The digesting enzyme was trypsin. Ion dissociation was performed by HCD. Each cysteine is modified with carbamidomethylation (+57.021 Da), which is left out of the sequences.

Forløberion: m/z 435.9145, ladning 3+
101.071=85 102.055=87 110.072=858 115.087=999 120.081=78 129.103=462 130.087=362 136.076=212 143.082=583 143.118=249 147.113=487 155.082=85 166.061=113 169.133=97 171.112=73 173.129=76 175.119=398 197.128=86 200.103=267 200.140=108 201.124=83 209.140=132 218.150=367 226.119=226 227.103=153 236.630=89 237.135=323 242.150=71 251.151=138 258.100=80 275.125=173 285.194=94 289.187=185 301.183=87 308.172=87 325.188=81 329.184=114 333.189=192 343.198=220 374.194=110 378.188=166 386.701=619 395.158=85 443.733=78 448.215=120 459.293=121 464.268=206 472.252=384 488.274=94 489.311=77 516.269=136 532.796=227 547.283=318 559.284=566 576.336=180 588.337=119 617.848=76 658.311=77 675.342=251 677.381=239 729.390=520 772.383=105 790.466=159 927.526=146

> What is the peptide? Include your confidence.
{"AAVHHLTSSLAAK": "high, 99%"}

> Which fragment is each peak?
H immonium = 110.07 | a2 = 115.09 | y1-H2O = 129.10 | y1-NH3 = 130.09 | b2 = 143.08 | y1 = 147.11 | y2-H2O = 200.14 | y2-NH3 = 201.12 | y2 = 218.15 | b3 = 242.15 | y3 = 289.19 | int(AVH) = 308.17 | int(SLAA) = 343.20 | int(VHH) = 374.19 | b9-H2O++ = 443.73 | y9++ = 464.27 | a5 = 488.27 | b5 = 516.27 | y10++ = 532.80 | y6 = 576.34 | y12++ = 617.85 | y7 = 677.38 | y8 = 790.47 | y9 = 927.53

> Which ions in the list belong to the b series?
b2, b3 and b5.

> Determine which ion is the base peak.
m/z 115.087 is assigned as a2, that is, the first 2 residues (AA), charge 1+, minus CO.

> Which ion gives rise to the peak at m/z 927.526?
The peak at m/z 927.526 is y9: the last 9 residues (HLTSSLAAK), charge 1+.